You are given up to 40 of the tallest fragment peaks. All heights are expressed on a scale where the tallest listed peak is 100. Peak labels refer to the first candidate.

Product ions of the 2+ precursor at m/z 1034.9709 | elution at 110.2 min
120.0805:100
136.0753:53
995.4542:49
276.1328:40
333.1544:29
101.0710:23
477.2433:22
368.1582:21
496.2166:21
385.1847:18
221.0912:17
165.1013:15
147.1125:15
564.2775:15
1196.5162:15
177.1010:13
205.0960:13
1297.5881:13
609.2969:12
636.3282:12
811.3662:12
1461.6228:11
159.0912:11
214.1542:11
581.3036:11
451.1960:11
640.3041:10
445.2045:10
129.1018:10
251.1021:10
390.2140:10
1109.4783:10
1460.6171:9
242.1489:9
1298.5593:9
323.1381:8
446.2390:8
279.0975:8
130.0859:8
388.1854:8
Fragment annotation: imm. F 120.0805 | imm. Y 136.0753 | y9 995.4542 | FQ internal 276.1328 | GFQ internal 333.1544 | imm. Q 101.0710 | y4 477.2433 | b3 368.1582 | b4 496.2166 | b2 221.0912 | y1 147.1125 | y11 1196.5162 | GF-CO internal 177.1010 | GF internal 205.0960 | y12 1297.5881 | b5 609.2969 | y7 811.3662 | y13 M+1 1461.6228 | imm. W 159.0912 | QL-CO internal 214.1542 | a5 581.3036 | y5 640.3041 | y1-H2O 129.1018 | YS internal 251.1021 | y3 390.2140 | y10 1109.4783 | y13 1460.6171 | QL internal 242.1489 | b12-NH3 1298.5593 | GFQL internal 446.2390 | y1-NH3 130.0859
Proposed peptide: YGFQLYTSNPSGNYSGWK
Confidence: high
Mods: none; Error: -2.6 ppm; Explained intensity: 85%; Cleavages seen: 13 of 17; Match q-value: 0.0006; Order not fixed by the main ion series: Y1-G2, P10-S11, G12-N13, G16-W17

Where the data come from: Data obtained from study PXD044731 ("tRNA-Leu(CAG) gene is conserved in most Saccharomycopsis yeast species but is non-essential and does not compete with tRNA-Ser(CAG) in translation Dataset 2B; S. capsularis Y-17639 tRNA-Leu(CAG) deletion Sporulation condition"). Species sampled: Saccharomycopsis capsularis. Sample conditions: strain: NRRL Y-17639; genotype: tRNA-Leu(CAG) deletion; material: cells; treatment: sporulation condition; medium: YM agar; time: 24 days at 25 °C. Cleaved with trypsin. Data were collected with HCD fragmentation on Q Exactive.